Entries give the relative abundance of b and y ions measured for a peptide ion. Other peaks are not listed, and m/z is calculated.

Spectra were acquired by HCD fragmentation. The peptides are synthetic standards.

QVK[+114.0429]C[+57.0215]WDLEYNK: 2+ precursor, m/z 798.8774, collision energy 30
147.113(0.24) y1
228.134(0.15) b2
261.156(0.67) y2
424.219(0.73) y3
470.272(0.25) b3
553.262(0.37) y4
666.346(0.41) y5
685.314(0.51) y9²⁺
734.848(0.08) y10²⁺
781.373(0.57) y6
967.452(0.53) y7
1127.483(1.00) y8
1369.620(0.42) y9

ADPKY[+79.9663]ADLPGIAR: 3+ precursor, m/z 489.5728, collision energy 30
175.119(0.07) y1
187.071(0.10) b2
246.156(0.04) y2
257.161(0.80) y5²⁺
328.128(0.07) b5²⁺
359.240(0.06) y3
416.262(0.50) y4
421.160(0.02) b7²⁺
477.702(0.01) b8²⁺
513.314(1.00) y5
592.297(0.03) y10²⁺
626.398(0.05) y6
640.824(0.22) y11²⁺
655.249(0.46) b5
726.286(0.02) b6
741.425(0.01) y7
812.462(0.01) y8
841.313(0.22) b7
954.397(0.05) b8
1055.492(0.03) y9

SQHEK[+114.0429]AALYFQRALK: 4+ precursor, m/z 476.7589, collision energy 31
147.113(0.30) y1
216.098(0.18) b2
242.117(0.03) b5³⁺
260.197(0.06) y2
308.200(0.02) y5²⁺
327.170(0.02) b8³⁺
331.234(0.03) y3
346.875(0.01) y8³⁺
353.157(0.13) b3
362.672(0.12) b5²⁺
370.554(0.01) y9³⁺
381.735(0.25) y6²⁺
398.191(0.11) b6²⁺
433.709(0.08) b7²⁺
463.266(1.00) y7²⁺
474.945(0.02) y11³⁺
482.199(0.17) b4
487.335(0.07) y4
490.251(0.03) b8²⁺
519.808(0.74) y8²⁺
525.267(0.02) b12³⁺
555.327(0.81) y9²⁺
563.646(0.37) y13³⁺
590.846(0.54) y10²⁺
615.394(0.26) y5
711.914(0.03) y11²⁺
724.337(0.04) b5
762.462(0.46) y6
776.436(0.03) y12²⁺
795.374(0.04) b6
822.916(0.04) b13²⁺
866.411(0.04) b7
925.525(0.33) y7
979.496(0.02) b8
1038.609(0.03) y8
1180.684(0.01) y10

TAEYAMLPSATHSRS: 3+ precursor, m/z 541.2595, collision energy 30
106.050(0.04) y1
173.092(0.56) b2
243.625(0.01) y4²⁺
262.151(0.01) y2
294.148(0.01) y5²⁺
302.135(0.26) b3
329.667(0.02) y6²⁺
349.183(0.05) y3
373.183(0.04) y7²⁺
421.709(1.00) y8²⁺
465.198(0.03) b4
478.251(0.31) y9²⁺
486.242(0.07) y4
536.235(0.03) b5
543.772(0.11) y10²⁺
579.290(0.14) y11²⁺
587.290(0.09) y5
658.327(0.05) y6
660.822(0.07) y12²⁺
725.343(0.05) y13²⁺
745.359(0.10) y7
842.411(0.86) y8
955.496(0.08) y9
1086.536(0.03) y10
1157.573(0.02) y11

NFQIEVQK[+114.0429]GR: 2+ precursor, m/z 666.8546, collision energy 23
175.119(0.05) y1
232.140(0.28) y2
262.119(0.32) b2
390.177(0.90) b3
472.270(0.01) y7²⁺
474.278(0.24) y3
503.261(0.39) b4
536.299(0.60) y8²⁺
602.337(0.56) y4
609.833(0.48) y9²⁺
632.304(0.24) b5
701.405(0.48) y5
731.372(0.17) b6
830.448(1.00) y6
859.431(0.05) b7
943.532(0.73) y7
1071.591(0.34) y8
1101.569(0.09) b8
1158.590(0.01) b9

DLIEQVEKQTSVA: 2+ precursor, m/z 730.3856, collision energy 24
189.123(1.00) y2
229.118(0.71) b2
276.155(0.25) y3
342.202(0.67) b3
377.203(0.17) y4
471.245(0.33) b4
478.258(0.08) b8²⁺
505.262(0.12) y5
542.288(0.83) b9²⁺
559.788(0.08) y10²⁺
592.812(0.88) b10²⁺
599.304(0.33) b5
616.330(0.08) y11²⁺
633.357(0.29) y6
636.328(0.33) b11²⁺
685.862(0.12) b12²⁺
698.372(0.50) b6
762.399(0.46) y7
827.415(0.33) b7
861.468(0.29) y8
955.509(0.25) b8
989.526(0.25) y9
1083.568(0.33) b9
1118.569(0.42) y10
1184.616(0.33) b10
1271.648(0.54) b11

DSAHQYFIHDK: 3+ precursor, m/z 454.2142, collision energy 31
147.113(0.13) y1
200.103(0.12) y3²⁺
203.066(0.18) b2
256.645(0.08) y4²⁺
262.140(0.45) y2
270.114(0.02) b5²⁺
330.179(0.07) y5²⁺
351.646(0.03) b6²⁺
399.199(1.00) y3
411.162(0.20) b4
425.180(0.02) b7²⁺
512.283(0.56) y4
539.221(0.32) b5
544.270(0.47) y8²⁺
550.251(0.05) b9²⁺
579.788(0.28) y9²⁺
607.765(0.03) b10²⁺
623.304(0.21) y10²⁺
659.351(0.32) y5
702.284(0.37) b6
822.414(0.22) y6
849.353(0.18) b7
950.473(0.19) y7
962.437(0.04) b8

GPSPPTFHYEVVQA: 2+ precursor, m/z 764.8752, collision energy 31
155.081(0.49) b2
218.114(0.91) y2
242.114(0.54) b3
317.182(0.28) y3
339.166(0.08) b4
557.254(0.18) b10²⁺
606.788(0.40) b11²⁺
656.322(0.13) b12²⁺
684.335(0.13) b7
821.394(0.15) b8
984.457(0.07) b9
1113.500(0.39) b10
1190.584(0.13) y10
1212.568(0.94) b11
1287.637(0.24) y11
1311.637(1.00) b12
1374.669(0.15) y12